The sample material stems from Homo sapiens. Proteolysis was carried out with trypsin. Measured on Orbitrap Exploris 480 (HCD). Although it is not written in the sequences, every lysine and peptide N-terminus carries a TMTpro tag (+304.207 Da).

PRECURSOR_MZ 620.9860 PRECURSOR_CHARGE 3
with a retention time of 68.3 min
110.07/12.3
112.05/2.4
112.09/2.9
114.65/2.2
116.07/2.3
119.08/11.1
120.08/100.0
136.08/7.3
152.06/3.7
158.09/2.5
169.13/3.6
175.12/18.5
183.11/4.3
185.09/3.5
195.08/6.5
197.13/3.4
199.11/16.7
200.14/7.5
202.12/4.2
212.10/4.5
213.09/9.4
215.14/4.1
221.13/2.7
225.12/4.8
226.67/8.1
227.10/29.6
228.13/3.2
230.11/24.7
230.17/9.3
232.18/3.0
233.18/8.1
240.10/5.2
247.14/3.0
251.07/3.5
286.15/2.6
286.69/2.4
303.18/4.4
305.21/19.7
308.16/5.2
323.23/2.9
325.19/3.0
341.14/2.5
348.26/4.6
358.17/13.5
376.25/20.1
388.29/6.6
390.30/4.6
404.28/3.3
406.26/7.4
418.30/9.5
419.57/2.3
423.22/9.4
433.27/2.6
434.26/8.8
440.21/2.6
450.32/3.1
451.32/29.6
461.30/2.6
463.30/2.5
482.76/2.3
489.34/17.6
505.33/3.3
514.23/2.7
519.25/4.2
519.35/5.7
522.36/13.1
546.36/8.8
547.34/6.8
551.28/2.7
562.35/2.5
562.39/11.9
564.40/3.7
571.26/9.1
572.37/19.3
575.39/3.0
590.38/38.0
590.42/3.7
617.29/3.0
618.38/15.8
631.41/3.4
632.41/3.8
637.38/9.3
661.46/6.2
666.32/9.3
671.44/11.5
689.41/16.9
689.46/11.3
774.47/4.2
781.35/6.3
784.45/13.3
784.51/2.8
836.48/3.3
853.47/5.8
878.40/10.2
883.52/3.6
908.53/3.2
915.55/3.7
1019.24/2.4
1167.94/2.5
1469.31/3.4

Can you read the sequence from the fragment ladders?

Precursor m/z = 620.9860, charge = 3+, neutral mass = 1859.936 Da.

Series: y; read from: C-terminus; start: water plus a proton (19.018):
y1 175.12: +156.10 = R
y2 303.18: +128.06 = Q
y4 519.25: +216.07 = a gap that may be D + T, or E + S (this step gives no order)
y5 666.32: +147.07 = F
y6 781.35: +115.03 = D
y7 878.40: +97.05 = P
What remains between the final y ion and the whole peptide (MH+)? 982.54 = an unassigned stretch

b series read N-terminus first; origin at a proton (1.007):
b1 434.26: +433.25 = E with the terminal +304.21
b2 547.34: +113.08 = L/I
b3 618.38: +71.04 = A
b4 689.41: +71.03 = A
b5 836.48: +147.07 = F

Across the two ladders, b 836.48 to the complement of y 878.40: 147.07 = F

From these steps alone: ELAAFFPDF<216.07>QR. Mass does not tell L from I, so L stands for either.

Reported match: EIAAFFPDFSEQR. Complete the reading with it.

- SE: calculated 216.075, observed 216.07
Peptide mass: 1859.938 Da (calculated).

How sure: 99%
Peak labels:
| m/z | ion |
|---|---|
| 120.08 | Imm-F |
| 590.38 | a3 |
| 305.21 | whole tag |
| 175.12 | y1 |
| 689.41 | b4 |
| 618.38 | b3 |
| 878.40 | y7 |
| 666.32 | y5 |
| 434.26 | b1 |
| 406.26 | a1 |
| 547.34 | b2 |
| 781.35 | y6 |
| 519.35 | a2 |
| 303.18 | y2 |
| 519.25 | y4 |
| 836.48 | b5 |
| 112.09 | Imm-R-NH3 |
| 286.15 | y2-NH3 |
| 158.09 | y1-NH3 |